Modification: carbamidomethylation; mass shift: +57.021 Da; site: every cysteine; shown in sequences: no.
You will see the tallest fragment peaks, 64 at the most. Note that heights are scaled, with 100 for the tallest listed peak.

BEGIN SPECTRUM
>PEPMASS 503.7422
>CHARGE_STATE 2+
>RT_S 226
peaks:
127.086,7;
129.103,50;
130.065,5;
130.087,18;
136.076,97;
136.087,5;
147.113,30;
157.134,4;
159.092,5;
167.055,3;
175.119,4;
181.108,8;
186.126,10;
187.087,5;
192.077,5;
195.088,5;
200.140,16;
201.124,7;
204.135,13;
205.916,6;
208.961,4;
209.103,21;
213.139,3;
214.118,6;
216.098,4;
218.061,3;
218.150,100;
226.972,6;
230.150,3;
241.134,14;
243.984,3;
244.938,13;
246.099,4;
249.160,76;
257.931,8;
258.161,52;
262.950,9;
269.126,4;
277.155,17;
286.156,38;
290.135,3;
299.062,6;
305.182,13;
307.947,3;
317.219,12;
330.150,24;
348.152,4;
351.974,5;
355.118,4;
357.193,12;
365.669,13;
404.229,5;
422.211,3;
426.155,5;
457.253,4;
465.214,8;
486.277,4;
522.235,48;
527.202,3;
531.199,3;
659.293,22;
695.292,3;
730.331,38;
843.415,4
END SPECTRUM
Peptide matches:
  YIAHGCTGK - 0.99
PTMs: only the fixed ones
Formula: C43H67N13O13S
Calculated mass: 1005.4702 Da
Mass error: -0.4 ppm
Intensity explained: 56%
Backbone bonds with an ion: 8 of 8
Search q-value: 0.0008
Precursor neutral mass: 1005.470 Da
What each peak is:
136.076  imm(Y)
249.160  a2+
129.103  y1-H2O+
522.235  y5+
730.331  y7+
147.113  y1+
330.150  y6++
659.293  y6+
209.103  int. AH
130.087  y1-NH3+
277.155  b2+
305.182  y3+
365.669  y7++
204.135  y2+
186.126  y2-H2O+
465.214  y4+
181.108  int. AH-CO
195.088  int. HG
426.155  int. AHGC
355.118  int. HGC
843.415  y8+
422.211  y8++
218.061  int. GC

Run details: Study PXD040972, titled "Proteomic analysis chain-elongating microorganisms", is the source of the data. Recorded for this sample: organism: Clostridium kluyveri-dominated enrichment culture; material: cell pellet; medium: mineral medium. Proteins were cut into peptides with trypsin. Peptides were fragmented with HCD and the spectra were recorded on Q Exactive.